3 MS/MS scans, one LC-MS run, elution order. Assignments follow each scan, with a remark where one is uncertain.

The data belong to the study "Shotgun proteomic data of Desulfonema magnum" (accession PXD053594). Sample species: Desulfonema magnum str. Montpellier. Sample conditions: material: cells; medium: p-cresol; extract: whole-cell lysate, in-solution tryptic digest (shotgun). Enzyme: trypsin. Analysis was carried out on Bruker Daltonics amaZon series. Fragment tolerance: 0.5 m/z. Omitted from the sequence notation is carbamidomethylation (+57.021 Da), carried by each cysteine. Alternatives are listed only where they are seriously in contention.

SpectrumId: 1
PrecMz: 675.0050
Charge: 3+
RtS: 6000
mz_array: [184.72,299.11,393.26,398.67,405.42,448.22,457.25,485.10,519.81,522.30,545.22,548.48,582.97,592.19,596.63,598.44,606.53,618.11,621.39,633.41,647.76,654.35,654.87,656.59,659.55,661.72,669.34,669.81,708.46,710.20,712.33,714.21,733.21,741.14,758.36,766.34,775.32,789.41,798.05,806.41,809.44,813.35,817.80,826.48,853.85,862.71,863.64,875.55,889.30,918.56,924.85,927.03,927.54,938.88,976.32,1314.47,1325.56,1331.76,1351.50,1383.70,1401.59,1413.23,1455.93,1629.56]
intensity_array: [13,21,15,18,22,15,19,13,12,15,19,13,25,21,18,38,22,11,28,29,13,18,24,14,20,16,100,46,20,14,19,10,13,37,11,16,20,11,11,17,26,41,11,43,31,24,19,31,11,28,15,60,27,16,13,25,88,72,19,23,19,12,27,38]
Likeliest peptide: NAIVSGGSQ(+0.98)GIGTATSVEFAR - toss-up or NAIVSGGSQGIGTATSVEFAR as its M+1 isotope - long shot or N(+0.98)AIVSGGSQGIGTATSVEFAR - long shot
From protein: Beta-ketoacyl-ACP reductase (dnm_055550, A0A975BQT5)
Matched peaks (top candidate): 669.81 is y13²⁺, 813.35 is y17²⁺, 741.14 is y15²⁺, 621.39 is y5, 809.44 is y7, 405.42 is y7²⁺, 299.11 is b3, 708.46 is y6, 457.25 is a5, 393.26 is y3, 924.85 is b20²⁺, 522.30 is y4, 485.10 is b5, 519.81 is y10²⁺, 889.30 is b19²⁺

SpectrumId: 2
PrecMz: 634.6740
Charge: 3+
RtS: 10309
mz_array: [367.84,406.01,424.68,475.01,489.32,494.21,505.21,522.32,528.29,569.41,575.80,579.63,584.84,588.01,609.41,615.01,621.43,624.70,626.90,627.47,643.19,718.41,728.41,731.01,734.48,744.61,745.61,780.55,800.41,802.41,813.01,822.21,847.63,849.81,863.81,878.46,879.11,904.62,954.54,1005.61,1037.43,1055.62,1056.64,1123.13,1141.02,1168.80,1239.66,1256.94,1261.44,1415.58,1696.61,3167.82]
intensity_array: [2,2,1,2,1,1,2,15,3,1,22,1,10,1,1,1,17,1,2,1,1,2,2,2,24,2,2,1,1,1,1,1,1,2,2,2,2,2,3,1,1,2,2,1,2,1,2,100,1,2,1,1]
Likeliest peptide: APILDGAQMGTLIVPFMK - very likely
PTMs: none
Bond coverage: 6 of 17
From protein: Sulfite reductase, dissimilatory-type, subunit alpha (dsrA, A0A975GRQ8)
Matched peaks: 734.48 is y6, 575.80 is b12-H2O²⁺, 621.43 is y5, 522.32 is y4, 584.84 is b12²⁺, 528.29 is b11²⁺, 954.54 is b10, 1055.62 is b11, 367.84 is y6²⁺, 1005.61 is y9

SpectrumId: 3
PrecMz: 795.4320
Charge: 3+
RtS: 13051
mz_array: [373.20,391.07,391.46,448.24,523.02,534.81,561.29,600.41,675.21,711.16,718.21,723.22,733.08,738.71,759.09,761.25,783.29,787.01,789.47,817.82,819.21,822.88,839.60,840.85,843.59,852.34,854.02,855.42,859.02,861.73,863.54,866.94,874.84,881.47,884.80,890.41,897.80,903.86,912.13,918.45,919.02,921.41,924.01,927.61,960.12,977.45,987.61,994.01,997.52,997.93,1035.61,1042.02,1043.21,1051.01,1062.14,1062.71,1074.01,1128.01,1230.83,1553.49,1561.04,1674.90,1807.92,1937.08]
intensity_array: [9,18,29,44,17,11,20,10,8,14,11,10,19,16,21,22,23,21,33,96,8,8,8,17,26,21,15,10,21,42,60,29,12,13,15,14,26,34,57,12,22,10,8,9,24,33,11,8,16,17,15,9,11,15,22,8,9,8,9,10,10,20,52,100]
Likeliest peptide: GIINPIAAISSAQLMLETLGEDK - very likely
PTMs: none
Bond coverage: 11 of 22
From protein: 3-isopropylmalate dehydrogenase (dnm_006180, A0A975BF65)
Matched peaks: 1937.08 is b19, 817.82 is y15²⁺, 863.54 is b9, 448.24 is y4, 861.73 is b17²⁺, 903.86 is b18-H2O²⁺, 789.47 is prec-H2O³⁺, 960.12 is b19-H2O²⁺, 761.25 is y14²⁺, 1062.14 is b21²⁺, 561.29 is y5, 391.07 is y3, 997.93 is b20²⁺, 1035.61 is y9, 1051.01 is y20²⁺, 718.21 is y13²⁺, 373.20 is y3-H2O, 1042.02 is y20-H2O²⁺, 675.21 is b14²⁺, 994.01 is y19²⁺